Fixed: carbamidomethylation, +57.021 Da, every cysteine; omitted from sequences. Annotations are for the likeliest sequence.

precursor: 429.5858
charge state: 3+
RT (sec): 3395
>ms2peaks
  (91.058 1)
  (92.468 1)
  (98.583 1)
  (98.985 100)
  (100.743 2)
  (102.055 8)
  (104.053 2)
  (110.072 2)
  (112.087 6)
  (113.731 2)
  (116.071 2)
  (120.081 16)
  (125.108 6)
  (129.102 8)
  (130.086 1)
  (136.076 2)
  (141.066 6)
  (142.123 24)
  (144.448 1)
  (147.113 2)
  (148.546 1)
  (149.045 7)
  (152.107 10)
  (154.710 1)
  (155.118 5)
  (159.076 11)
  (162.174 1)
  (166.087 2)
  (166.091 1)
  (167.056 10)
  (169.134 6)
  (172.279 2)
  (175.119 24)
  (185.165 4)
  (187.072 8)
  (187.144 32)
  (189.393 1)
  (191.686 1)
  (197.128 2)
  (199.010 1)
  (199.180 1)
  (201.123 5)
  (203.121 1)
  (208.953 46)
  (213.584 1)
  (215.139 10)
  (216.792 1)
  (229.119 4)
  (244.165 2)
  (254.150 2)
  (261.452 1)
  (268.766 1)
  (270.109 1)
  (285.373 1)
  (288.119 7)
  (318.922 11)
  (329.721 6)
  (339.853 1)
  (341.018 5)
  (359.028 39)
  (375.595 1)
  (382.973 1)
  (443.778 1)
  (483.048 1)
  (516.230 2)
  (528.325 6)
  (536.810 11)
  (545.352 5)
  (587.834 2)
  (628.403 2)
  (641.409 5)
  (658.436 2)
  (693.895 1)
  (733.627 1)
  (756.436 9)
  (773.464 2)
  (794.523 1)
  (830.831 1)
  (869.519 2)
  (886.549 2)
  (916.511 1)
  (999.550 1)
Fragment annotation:
175.119,y1
545.352,y4
658.436,y5
329.721,y5++
773.464,y6
886.549,y7
443.778,y7++
536.810,y9++
215.139,b2
528.325,y4-NH3
641.409,y5-NH3
756.436,y6-NH3
869.519,y7-NH3
197.128,b2-H2O
254.150,b3-H2O
187.144,a2
244.165,a3
270.109,internal TGE-H2O
288.119,internal TGE
102.055,imm(E)
112.087,imm(R-NH3)
Best hit: LTGEIDITIRR (99%)
Modifications: none; Backbone bonds with an ion: 6 of 10; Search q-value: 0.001; Residues whose order the peaks leave open: L1-T2, G3-E4, T8-R10

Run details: The proteins underwent trypsin digestion. Acquisition instrument: Q Exactive.